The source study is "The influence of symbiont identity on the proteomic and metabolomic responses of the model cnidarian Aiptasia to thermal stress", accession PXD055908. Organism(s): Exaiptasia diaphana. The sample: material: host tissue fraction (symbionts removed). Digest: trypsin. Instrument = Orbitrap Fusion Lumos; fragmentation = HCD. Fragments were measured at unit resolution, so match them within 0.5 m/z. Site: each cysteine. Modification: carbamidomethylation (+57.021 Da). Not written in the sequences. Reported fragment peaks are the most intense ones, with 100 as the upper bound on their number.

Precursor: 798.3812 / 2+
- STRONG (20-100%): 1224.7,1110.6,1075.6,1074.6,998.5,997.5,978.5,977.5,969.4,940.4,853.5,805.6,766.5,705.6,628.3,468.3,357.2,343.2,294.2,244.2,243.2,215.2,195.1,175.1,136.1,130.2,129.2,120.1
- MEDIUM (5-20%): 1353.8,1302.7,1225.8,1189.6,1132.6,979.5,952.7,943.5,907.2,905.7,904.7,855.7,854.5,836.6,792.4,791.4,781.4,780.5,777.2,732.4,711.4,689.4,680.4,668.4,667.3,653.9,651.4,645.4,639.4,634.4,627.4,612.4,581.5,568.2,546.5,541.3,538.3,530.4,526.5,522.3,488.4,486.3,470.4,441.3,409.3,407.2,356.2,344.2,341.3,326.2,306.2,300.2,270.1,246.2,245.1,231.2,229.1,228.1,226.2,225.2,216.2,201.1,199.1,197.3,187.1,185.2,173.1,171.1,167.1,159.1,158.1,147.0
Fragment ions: 136.1 -> Imm-Y; 175.1 -> y1; 215.2 -> a2; 225.2 -> b2-18; 243.2 -> b2; 246.2 -> y2; 409.3 -> y3; 468.3 -> b4-18; 486.3 -> b4; 538.3 -> y4; 628.3 -> a6; 639.4 -> b6-17; 667.3 -> y5; 766.5 -> y6; 853.5 -> y7; 854.5 -> y7 13C; 940.4 -> y8; 997.5 -> y9; 998.5 -> y9 13C; 1110.6 -> y10; 1224.7 -> y11; 1225.8 -> y11 13C; 1353.8 -> y12
Candidate peptides: {"ELENLGSSVEEYAR": "99%"}
Precursor error: +0.2 ppm
Intensity explained: 30%
Bonds covered: 12 of 13
Precursor neutral mass: 1594.748 Da
Order taken from the database: E1-L2